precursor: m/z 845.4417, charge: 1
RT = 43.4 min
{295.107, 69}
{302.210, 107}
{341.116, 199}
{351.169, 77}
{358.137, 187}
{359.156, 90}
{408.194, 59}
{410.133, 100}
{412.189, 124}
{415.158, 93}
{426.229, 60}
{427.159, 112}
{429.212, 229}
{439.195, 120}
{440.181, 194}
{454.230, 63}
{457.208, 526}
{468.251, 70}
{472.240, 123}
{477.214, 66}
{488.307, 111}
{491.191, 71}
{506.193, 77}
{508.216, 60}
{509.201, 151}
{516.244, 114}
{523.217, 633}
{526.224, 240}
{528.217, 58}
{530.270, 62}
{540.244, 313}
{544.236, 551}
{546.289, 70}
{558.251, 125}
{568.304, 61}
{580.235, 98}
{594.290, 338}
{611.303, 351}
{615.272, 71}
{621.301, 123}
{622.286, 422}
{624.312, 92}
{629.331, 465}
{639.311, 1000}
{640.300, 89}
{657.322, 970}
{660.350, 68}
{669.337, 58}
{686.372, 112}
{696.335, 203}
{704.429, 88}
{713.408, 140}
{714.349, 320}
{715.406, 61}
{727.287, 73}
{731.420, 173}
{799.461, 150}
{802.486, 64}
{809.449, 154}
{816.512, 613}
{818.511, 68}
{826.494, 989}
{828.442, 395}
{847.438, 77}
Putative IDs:
1. GQGDVSIGI (99%)
Modifications: none | Calculated mass: 844.4290 Da | Mass error: +6.4 ppm | Matched intensity: 44% | Residues the ladder does not order: G1-Q2, G3-D4
Peak annotations:
ion	m/z
y(3)	302.21
b(4)-17	341.12
b(4)	358.14
int. GDVS	359.16
a(5)	429.21
b(5)-18	439.20
b(5)-17	440.18
b(5)	457.21
y(5)	488.31
a(6)	516.24
b(6)-18	526.22
b(6)	544.24
a(7)	629.33
b(7)-18	639.31
b(7)-17	640.30
b(7)	657.32
y(7)	660.35
b(8)-18	696.34
b(8)	714.35

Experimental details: The sample material stems from Homo sapiens. The study asks how interferon-alpha changes the HLA class I peptide repertoire presented by pancreatic beta cells, relevant to type 1 diabetes. This dataset holds the validation arm: HLA-I-bound peptides eluted from untreated primary human islet preparations from two non-diabetic donors, each injected twice. Sample details: material: pancreatic islets; clinical group: non-diabetic donor; treatment: none (untreated); extract: HLA class I-bound peptides (W6/32 immunoprecipitation). Digestion enzyme: none used. Instrument for these spectra: timsTOF SCP.